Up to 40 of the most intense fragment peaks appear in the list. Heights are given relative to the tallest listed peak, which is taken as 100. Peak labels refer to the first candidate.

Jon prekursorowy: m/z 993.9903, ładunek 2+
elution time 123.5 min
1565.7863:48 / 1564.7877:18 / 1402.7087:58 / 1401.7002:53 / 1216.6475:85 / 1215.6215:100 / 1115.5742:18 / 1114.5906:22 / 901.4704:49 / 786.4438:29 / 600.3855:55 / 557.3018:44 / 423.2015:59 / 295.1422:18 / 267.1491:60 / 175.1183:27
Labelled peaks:
175.1183 y1 +R
600.3855 y6
786.4438 y8 +AD
901.4704 y9 +D
1114.5906 y11 +NV
1215.6215 y12 +T
1401.7002 y13 +W
1564.7877 y14 +Y
295.1422 b2 +FF
423.2015 b3 +Q
267.1491 a2
1402.7087 y13+i
Call: FFQYWTNVDADLGAALR
Estimated probability: 99%
Mods: none
Elemental formula: C93H131N23O26
Calculated mass: 1985.9636 Da
Precursor mass error: +1.3 ppm
Intensity explained: 74%
Source protein: Catalase (NMQ05_17620, A0ACD4B5A3)
Residues: 464-480
Order not fixed by the main ion series: N7-V8, A10-D11, L12-L16

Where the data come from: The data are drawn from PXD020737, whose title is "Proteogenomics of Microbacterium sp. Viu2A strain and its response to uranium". Origin (species): Microbacterium sp. Sample details: strain: Viu2A. The proteins underwent trypsin digestion. The mass spectrometer was Q Exactive HF.